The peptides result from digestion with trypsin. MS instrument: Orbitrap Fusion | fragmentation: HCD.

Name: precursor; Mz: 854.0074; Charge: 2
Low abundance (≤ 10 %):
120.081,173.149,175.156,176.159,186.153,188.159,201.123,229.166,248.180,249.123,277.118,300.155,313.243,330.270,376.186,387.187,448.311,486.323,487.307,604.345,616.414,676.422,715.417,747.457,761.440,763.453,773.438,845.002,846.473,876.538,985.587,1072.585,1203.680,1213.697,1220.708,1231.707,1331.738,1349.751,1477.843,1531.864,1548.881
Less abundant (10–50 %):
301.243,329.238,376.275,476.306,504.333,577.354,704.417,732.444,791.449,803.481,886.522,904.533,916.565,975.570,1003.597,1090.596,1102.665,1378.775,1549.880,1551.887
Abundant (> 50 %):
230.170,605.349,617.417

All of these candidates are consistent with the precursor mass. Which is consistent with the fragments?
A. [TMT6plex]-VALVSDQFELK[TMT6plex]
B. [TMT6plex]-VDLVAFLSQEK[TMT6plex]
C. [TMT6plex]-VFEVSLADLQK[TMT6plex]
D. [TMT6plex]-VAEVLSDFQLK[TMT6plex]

C = [TMT6plex]-VFEVSLADLQK[TMT6plex].

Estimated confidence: 99%
Annotated peaks: y1+ = 376.275, y2+ = 504.333, y3+ = 617.417, y4+ = 732.444, y5+ = 803.481, y6+ = 916.565, y7+ = 1003.597, y8+ = 1102.665, y9+ = 1231.707, y10+ = 1378.775, b1+ = 329.238, b2+ = 476.306, b3+ = 605.349, b4+ = 704.417, b5+ = 791.449, b6+ = 904.533, b7+ = 975.570, b8+ = 1090.596, b9+ = 1203.680, b10+ = 1331.738, y2-H2O+ = 486.323, y2-NH3+ = 487.307, y4-NH3+ = 715.417, y7-H2O+ = 985.587, y9-H2O+ = 1213.697, b5-H2O+ = 773.438, b6-H2O+ = 886.522, b8-H2O+ = 1072.585, a1+ = 301.243, a2+ = 448.311, a3+ = 577.354, a4+ = 676.422, a5+ = 763.453, a6+ = 876.538, precursor-H2O++ = 845.002, internal SL = 201.123, internal FE-CO = 249.123, internal FE = 277.118, internal LAD = 300.155, internal FEV = 376.186, internal SLAD = 387.187, imm. F = 120.081, intact tag = 230.170